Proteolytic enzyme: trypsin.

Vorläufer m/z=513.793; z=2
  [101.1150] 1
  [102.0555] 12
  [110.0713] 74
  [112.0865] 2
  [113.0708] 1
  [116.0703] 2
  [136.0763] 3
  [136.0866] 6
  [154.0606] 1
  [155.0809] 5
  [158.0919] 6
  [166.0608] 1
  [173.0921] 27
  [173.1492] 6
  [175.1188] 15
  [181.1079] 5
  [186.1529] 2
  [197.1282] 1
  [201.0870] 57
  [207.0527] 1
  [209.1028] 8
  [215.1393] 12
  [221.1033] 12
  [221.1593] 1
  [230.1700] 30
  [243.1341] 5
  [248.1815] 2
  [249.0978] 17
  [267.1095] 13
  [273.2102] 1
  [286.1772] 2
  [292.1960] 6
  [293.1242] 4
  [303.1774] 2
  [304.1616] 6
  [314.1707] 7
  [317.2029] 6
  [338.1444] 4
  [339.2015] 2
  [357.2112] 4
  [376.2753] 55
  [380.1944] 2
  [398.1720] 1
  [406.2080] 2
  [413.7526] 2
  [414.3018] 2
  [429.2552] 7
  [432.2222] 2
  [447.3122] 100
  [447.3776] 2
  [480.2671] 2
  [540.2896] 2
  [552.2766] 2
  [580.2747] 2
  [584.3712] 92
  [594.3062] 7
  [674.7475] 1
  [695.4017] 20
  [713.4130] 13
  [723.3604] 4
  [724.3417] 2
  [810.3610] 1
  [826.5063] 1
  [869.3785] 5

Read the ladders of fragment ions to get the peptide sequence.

Converting the precursor at m/z 513.793 (2+) to neutral mass gives 1025.571 Da.

Reading from the C-terminal end, the y series starts at water plus a proton (19.018):
y1 376.2753: +357.2575 = K(+229.16)
y2 447.3122: +71.0369 = A
y3 584.3712: +137.0590 = H
y4 713.4130: +129.0418 = E
Difference between MH+ and the last y ion: 313.17 = an open gap

b ladder as read from the N-terminus, with a proton (1.007) as the base:
b2 201.0870: +200.0797 = tentatively A + E, order unknown
b3 314.1707: +113.0837 = L/I
b5 580.2747: +266.1040 = tentatively E + H, order unknown
Interval from the last b ion to the full peptide (MH+ less H2O): 428.29 = tentatively A + K(+229.16), order unknown

Result: [200.0797 Da]LEHAK[TMT6plex], incomplete where a mass is shown. L stands for leucine or isoleucine, which have the same mass.

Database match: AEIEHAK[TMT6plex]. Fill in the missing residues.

200.0797 = AE (calculated 200.080)
Its calculated mass is 1025.571 Da, and the precursor gives 1025.571.

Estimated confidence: high
Peak annotations: imm(E) = 102.0555, imm(H) = 110.0713, a2 = 173.0921, int. HA-CO = 181.1079, b2 = 201.0870, int. HA = 209.1028, int. EI-CO = 215.1393, whole tag = 230.1700, int. EI = 243.1341, int. EH-H2O = 249.0978, int. EH = 267.1095, a3 = 286.1772, b3 = 314.1707, int. EHA = 338.1444, y4 2+ = 357.2112, y1 = 376.2753, int. IEH = 380.1944, y5 2+ = 413.7526, y2 = 447.3122, a5 = 552.2766, b5 = 580.2747, y3 = 584.3712, y4-H2O = 695.4017, y4 = 713.4130